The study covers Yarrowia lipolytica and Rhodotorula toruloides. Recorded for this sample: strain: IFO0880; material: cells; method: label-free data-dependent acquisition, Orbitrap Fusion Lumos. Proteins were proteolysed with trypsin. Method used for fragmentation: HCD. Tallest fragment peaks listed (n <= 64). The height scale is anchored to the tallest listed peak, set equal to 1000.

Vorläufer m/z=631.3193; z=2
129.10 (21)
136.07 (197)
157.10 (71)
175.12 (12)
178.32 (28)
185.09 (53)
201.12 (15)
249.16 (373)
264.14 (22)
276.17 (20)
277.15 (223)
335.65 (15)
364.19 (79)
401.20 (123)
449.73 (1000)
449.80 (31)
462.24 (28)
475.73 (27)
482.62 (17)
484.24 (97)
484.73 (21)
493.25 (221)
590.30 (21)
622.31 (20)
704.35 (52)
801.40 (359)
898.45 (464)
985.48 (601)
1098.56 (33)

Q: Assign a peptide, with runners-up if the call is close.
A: YLSPPNQWTR
Posterior probability: 99%

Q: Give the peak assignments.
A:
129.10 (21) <unknown>
136.07 (197) <immonium Y>
157.10 (71) <int. SP-CO>
175.12 (12) <y1>
178.32 (28) <unknown>
185.09 (53) <int. SP>
201.12 (15) <int. LS>
249.16 (373) <a2>
264.14 (22) <unknown>
276.17 (20) <y2>
277.15 (223) <b2>
335.65 (15) <unknown>
364.19 (79) <b3>
401.20 (123) <y6^2+>
449.73 (1000) <y7^2+>
449.80 (31) <unknown>
462.24 (28) <y3>
475.73 (27) <unknown>
482.62 (17) <unknown>
484.24 (97) <y8-H2O^2+>
484.73 (21) <y8-NH3^2+>
493.25 (221) <y8^2+>
590.30 (21) <y4>
622.31 (20) <parent-H2O^2+>
704.35 (52) <y5>
801.40 (359) <y6>
898.45 (464) <y7>
985.48 (601) <y8>
1098.56 (33) <y9>

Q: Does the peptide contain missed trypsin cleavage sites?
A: Missed sites: 0.

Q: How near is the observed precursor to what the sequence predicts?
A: -0.9 ppm, based on a calculated m/z of 631.3198.

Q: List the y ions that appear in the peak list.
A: y1, y2, y3, y4, y5, y6, y7, y8 and y9.